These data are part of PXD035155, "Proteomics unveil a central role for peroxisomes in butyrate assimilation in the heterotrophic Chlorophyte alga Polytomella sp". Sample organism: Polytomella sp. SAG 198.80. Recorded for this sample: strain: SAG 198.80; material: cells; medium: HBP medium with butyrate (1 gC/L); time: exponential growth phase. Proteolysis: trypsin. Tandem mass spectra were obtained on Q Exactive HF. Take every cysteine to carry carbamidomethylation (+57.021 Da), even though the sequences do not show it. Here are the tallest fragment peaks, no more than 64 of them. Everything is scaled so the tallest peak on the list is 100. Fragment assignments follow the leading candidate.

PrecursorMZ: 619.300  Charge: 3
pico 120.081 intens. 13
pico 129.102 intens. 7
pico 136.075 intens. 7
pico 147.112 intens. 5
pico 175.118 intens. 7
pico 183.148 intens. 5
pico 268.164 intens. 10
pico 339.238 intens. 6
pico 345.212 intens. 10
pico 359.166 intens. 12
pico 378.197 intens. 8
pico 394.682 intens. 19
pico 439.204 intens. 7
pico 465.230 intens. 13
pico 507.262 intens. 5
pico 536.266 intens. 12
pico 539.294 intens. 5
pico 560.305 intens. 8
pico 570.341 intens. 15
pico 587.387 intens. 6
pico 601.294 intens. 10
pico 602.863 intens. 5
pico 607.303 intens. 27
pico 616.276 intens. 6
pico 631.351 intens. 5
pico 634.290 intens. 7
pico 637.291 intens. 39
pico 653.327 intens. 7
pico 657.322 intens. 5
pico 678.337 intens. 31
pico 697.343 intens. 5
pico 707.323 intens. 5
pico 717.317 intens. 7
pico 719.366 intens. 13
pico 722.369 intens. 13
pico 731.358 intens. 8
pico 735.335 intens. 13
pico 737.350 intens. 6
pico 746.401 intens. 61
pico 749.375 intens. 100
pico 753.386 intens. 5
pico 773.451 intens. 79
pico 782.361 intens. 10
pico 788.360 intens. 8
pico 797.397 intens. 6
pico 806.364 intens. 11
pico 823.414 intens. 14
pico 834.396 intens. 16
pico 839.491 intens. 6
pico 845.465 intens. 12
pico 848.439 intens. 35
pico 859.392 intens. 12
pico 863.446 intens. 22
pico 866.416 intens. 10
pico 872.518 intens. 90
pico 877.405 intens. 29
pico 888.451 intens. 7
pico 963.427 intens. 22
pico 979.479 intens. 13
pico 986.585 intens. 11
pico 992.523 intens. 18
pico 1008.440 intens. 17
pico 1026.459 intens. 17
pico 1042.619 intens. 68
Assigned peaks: {"y1": 147.112, "y4": 378.197, "y5": 465.230, "y6": 536.266, "y7": 607.303, "y8": 678.337, "y9": 749.375, "y10": 848.439, "y11": 979.479, "b7": 634.290, "b8": 735.335, "b9": 806.364, "b10": 877.405, "b11": 1008.440, "y1-18": 129.102, "y9-18": 731.358, "b7-18": 616.276, "b8-18": 717.317, "b9-18": 788.360, "b10-18": 859.392}
Candidate: M(+15.99)SGVATATAAMVAAAASSGSK
Posterior probability: 0.99
Other possibilities: nothing close
Modifications: oxidation on M1; Backbone bonds with an ion: 12 of 20; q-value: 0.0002; Observed mass: 1854.878 Da; Residues whose order the peaks leave open: M1-A7, S18-S20
Looks chimeric with: HLAEADIIFVSVNTPTK/3 at m/z 619.00, with y3 345.212, y5 560.305, b6 637.291, y7 746.401, y8 845.465